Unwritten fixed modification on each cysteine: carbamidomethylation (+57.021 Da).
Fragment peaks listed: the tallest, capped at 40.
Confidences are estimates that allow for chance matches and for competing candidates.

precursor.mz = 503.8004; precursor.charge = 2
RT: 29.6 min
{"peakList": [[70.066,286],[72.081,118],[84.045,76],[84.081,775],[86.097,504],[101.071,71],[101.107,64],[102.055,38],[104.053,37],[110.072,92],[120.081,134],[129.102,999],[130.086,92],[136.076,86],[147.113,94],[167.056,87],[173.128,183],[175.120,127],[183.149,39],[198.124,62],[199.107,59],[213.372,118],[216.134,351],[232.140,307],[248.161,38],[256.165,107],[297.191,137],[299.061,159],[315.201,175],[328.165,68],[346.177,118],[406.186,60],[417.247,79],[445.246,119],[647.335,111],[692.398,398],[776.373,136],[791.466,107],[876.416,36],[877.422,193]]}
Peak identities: imm P 70.066, imm V 72.081, imm K-NH3 84.081, imm K 101.107, imm F 120.081, y1-H2O 129.102, y1-NH3 130.086, y1 147.113, b2-H2O 198.124, b2-NH3 199.107, b2 216.134, y2 248.161, b3-H2O 297.191, b3 315.201, int(PTF-H2O) 328.165, int(PTF) 346.177, int(VPTF) 445.246, y6 692.398, y7 791.466
Sequence: SKVPTFVTK
Confidence: 0.99
Modified residues: none
Elemental formula: C47H79N11O13
Explained intensity: 61%
Protein: Uncharacterized protein (DPMN_018825, A0A9D4NHA9)
Location: 171-179
Organism: Dreissena polymorpha
Neutral mass: 1005.586 Da

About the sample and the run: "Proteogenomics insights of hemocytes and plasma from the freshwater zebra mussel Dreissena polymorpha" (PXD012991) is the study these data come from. Taxon: Dreissena polymorpha. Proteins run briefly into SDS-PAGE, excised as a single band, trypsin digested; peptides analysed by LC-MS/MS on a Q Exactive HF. The protease used was trypsin.